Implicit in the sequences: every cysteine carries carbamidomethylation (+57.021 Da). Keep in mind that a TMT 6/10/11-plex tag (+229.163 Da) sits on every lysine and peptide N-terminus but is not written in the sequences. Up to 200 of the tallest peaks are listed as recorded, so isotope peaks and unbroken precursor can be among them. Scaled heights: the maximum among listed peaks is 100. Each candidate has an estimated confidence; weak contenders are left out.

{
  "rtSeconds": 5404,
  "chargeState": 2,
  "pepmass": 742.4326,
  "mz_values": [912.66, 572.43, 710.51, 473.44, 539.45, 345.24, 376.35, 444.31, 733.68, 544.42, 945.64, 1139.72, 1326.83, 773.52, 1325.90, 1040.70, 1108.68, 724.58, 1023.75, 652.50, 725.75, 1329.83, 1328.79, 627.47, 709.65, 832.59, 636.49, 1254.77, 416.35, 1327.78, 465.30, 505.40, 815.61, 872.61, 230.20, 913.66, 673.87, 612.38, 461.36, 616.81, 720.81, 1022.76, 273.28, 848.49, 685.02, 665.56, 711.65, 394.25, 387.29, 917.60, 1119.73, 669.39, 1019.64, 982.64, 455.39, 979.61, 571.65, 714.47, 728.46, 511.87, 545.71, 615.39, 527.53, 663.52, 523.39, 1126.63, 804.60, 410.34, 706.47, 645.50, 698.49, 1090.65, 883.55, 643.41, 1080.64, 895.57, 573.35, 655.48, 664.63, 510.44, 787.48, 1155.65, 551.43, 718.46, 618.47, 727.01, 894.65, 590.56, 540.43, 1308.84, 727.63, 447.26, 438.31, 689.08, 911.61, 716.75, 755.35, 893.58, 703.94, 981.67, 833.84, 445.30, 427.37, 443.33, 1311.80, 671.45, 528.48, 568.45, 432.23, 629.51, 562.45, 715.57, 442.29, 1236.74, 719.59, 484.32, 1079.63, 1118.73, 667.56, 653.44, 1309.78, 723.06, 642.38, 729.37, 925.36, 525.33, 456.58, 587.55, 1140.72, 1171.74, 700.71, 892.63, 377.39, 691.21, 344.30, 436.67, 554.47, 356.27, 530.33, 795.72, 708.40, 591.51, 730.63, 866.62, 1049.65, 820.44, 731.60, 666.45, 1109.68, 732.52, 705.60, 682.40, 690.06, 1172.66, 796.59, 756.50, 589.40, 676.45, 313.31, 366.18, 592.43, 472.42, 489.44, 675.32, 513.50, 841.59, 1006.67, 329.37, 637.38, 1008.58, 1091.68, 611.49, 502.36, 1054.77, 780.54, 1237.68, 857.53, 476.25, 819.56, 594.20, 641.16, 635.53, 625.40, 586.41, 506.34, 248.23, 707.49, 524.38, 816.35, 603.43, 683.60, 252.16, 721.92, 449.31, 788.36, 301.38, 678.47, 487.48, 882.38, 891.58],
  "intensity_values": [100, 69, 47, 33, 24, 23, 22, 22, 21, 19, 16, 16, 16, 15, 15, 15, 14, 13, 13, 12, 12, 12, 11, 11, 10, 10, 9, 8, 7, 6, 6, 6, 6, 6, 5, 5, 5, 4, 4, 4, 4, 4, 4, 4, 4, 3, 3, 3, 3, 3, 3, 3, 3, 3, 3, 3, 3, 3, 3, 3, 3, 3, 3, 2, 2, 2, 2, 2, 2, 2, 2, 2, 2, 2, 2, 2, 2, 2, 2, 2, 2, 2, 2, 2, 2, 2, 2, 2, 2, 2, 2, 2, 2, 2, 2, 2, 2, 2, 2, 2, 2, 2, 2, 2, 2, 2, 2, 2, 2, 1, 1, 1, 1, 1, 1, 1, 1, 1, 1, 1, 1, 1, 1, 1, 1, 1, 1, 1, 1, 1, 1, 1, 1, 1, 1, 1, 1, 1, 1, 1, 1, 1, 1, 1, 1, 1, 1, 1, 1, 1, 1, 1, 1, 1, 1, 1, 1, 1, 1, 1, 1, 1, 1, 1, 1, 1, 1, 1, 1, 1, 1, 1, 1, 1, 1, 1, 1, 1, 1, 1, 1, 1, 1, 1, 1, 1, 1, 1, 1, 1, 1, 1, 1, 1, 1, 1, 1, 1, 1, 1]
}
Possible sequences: {"DVQPYLYK": "99%"}
Mass error: +1.2 ppm | Share of listed intensity explained: 47% | Backbone bonds with an ion: 7 of 7 | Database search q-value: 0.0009 | Source protein: Autophagy-related protein 101 (ATG101, Q9BSB4) | Protein positions: 184-191 | Residues whose order the peaks leave open: none
Fragment matches: 345.24 b1; 376.35 y1; 377.39 y1 isotope; 416.35 a2; 444.31 b2; 445.30 b2 isotope; 539.45 y2; 540.43 y2 isotope; 544.42 a3; 572.43 b3; 573.35 b3 isotope; 652.50 y3; 653.44 y3 isotope; 669.39 b4; 733.68 parent-H2O++; 815.61 y4; 832.59 b5; 895.57 y5-NH3; 912.66 y5; 913.66 y5 isotope; 917.60 a6; 945.64 b6; 1023.75 y6-NH3; 1040.70 y6; 1080.64 a7; 1090.65 b7-H2O; 1108.68 b7; 1109.68 b7 isotope; 1139.72 y7; 1140.72 y7 isotope

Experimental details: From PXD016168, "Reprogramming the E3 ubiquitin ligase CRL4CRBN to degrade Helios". Source species: Homo sapiens. Recorded for this sample: run type: fraction series; strain: Jurkat; material: cells; health: T-cell acute lymphoblastic leukemia cell line; time: 4 hours; tmt channels: vehicle (DMSO) x3, ALV1 1 µM, ALV2 1 µM; fraction: 17. The sample was digested using trypsin. Measured on Orbitrap Fusion Lumos (CID). Fragments were measured at unit resolution, so match them within 0.5 m/z.